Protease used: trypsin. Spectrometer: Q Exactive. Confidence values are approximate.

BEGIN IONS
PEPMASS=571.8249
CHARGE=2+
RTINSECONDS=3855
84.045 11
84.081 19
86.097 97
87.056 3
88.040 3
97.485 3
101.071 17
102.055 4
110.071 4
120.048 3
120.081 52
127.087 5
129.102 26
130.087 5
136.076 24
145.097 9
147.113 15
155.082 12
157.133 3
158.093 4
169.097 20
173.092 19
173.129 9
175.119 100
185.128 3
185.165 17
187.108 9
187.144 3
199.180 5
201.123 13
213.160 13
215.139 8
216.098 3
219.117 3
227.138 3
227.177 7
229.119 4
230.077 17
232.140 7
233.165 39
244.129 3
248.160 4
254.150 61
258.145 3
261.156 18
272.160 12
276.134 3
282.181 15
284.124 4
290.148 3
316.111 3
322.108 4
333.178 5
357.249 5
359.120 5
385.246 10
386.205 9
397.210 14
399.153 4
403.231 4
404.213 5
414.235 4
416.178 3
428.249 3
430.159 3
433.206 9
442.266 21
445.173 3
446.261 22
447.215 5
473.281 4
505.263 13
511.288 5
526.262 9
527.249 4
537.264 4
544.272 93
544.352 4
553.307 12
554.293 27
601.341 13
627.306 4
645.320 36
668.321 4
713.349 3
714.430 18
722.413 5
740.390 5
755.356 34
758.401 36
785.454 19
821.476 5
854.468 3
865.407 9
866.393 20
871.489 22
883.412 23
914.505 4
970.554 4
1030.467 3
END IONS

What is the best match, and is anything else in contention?
ATVILTPGENK
Match probability: 99%

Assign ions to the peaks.
- 147.11: y1
- 261.16: y2
- 447.22: y4
- 544.27: y5
- 645.32: y6
- 758.40: y7
- 871.49: y8
- 970.55: y9
- 173.09: b2
- 272.16: b3
- 385.25: b4
- 129.10: y1-18
- 130.09: y1-17
- 244.13: y2-17
- 526.26: y5-18
- 527.25: y5-17
- 627.31: y6-18
- 740.39: y7-18
- 854.47: y8-17
- 155.08: b2-18
- 254.15: b3-18
- 145.10: a2
- 357.25: a4
- 284.12: int PGE
- 84.05: immonium E-18
- 84.08: immonium K-17
- 86.10: immonium L/I
- 87.06: immonium N
- 102.06: immonium E
Another precursor seems to contribute: NDEALQQLGR/2 at m/z 572.29, with y1 175.12, b2 230.08, y2 232.14, b3 359.12, b4 430.16, y4 473.28, y5 601.34, y6 714.43, y8 914.51